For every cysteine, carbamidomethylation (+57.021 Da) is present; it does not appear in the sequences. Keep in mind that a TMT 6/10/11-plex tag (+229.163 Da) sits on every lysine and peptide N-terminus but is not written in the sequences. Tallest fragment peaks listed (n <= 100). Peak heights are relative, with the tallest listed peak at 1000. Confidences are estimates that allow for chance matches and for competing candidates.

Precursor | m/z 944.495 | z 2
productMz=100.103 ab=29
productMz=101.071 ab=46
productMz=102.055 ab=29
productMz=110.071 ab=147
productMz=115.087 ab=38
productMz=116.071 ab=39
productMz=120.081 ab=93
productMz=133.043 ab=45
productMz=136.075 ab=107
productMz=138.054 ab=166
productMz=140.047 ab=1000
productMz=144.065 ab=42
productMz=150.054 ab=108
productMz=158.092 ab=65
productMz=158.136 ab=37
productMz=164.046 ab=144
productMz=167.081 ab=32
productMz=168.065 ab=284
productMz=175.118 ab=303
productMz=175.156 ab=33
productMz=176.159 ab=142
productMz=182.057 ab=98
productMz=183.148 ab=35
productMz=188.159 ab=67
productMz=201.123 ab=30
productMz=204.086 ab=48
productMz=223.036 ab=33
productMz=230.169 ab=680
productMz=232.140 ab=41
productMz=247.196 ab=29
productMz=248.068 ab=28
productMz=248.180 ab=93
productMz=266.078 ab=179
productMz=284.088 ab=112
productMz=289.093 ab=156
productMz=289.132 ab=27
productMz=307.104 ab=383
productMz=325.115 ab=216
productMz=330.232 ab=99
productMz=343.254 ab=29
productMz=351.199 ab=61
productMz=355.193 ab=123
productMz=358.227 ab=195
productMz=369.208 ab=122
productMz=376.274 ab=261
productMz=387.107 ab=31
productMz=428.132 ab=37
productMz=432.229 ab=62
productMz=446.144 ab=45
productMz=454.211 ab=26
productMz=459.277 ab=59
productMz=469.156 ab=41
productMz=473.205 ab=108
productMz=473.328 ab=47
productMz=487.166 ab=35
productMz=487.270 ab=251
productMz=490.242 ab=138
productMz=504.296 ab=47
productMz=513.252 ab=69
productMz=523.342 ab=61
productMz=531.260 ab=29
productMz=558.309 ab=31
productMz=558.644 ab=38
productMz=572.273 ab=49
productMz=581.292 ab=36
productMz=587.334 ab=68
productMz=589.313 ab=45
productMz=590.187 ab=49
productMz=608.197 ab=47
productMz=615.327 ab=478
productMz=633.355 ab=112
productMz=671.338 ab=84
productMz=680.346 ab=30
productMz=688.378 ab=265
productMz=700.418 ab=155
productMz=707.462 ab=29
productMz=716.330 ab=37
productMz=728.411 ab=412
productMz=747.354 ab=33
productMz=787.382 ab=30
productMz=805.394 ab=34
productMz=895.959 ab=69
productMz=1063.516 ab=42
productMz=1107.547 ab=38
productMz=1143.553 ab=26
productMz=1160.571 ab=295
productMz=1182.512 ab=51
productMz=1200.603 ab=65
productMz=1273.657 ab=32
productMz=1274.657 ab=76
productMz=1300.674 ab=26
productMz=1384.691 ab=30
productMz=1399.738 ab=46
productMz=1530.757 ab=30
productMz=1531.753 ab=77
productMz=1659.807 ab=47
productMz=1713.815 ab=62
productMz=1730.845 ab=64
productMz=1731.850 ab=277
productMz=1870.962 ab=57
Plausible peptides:
* QEQLPPYDVVPSMR: near certain
Modifications: only the fixed ones | Formula: C81[13C]4H135N20[15N]O25S | Monoisotopic mass: 1886.9763 Da | Cleavages seen: 9 of 13 | Precursor neutral mass: 1886.975 Da | Order not shown by the fragments: P6-D8, P11-M13
What each peak is: 175.118: y(1), 490.242: y(4), 589.313: y(5), 688.378: y(6), 1063.516: y(9), 1160.571: y(10), 1273.657: y(11), 1530.757: y(13), 358.227: b(1), 487.270: b(2), 615.327: b(3), 728.411: b(4), 1200.603: b(8), 158.092: y(1)-NH3, 289.132: y(2)-NH3, 1143.553: y(10)-NH3, 572.273: y(10)-NH3++, 1384.691: y(12)-NH3, 330.232: a(1), 459.277: a(2), 587.334: a(3), 700.418: a(4), 671.338: int. PPYDVV, 101.071: imm Q, 102.055: imm E, 136.075: imm Y, 230.169: whole tag

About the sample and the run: Sample species: Nematostella vectensis. Digestion of the proteins employed trypsin. Acquired on Q Exactive.